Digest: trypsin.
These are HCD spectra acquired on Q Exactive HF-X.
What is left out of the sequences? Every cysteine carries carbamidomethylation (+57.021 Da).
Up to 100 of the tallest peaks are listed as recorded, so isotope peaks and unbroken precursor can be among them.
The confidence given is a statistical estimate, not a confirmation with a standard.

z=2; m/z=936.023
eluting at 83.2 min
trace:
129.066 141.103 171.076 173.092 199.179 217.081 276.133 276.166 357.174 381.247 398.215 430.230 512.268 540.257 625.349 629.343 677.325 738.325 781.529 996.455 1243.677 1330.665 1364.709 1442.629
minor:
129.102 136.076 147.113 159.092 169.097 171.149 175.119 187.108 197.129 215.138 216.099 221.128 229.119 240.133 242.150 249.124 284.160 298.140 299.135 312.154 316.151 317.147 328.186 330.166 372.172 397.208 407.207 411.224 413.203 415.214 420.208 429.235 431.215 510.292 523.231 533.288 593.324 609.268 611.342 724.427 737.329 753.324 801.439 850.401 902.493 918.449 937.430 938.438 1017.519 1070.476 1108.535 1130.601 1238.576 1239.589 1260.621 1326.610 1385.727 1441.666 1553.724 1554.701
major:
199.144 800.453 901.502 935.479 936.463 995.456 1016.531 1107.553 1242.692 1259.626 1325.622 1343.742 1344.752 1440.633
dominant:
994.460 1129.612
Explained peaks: 147.113 -> y1, 420.208 -> y4, 533.288 -> y5, 800.453 -> y8, 901.502 -> y9, 1016.531 -> y10, 1129.612 -> y11, 1242.692 -> y12, 1343.742 -> y13, 199.144 -> b2, 328.186 -> b3, 415.214 -> b4, 629.343 -> b6, 129.102 -> y1-18, 316.151 -> y3-17, 397.208 -> b4-18, 510.292 -> b5-18, 611.342 -> b6-18, 724.427 -> b7-18, 171.149 -> a2, 312.154 -> internal-ESI-18, 330.166 -> internal-ESI, 381.247 -> internal-PGIL, 429.235 -> internal-VESI, 431.215 -> internal-ESIT, 398.215 -> b4-18 M+1, 1344.752 -> y13 M+1
Likeliest peptide: VVESITIIDTPGILSGEK
Confidence in the match: 0.99
Could also be: none
Mods: none; Elemental formula: C83H143N19O29; Explained intensity: 34%; Bonds covered: 12 of 17; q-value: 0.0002; Neutral mass: 1870.031 Da; Order not fixed by the main ion series: P11-I13, S15-E17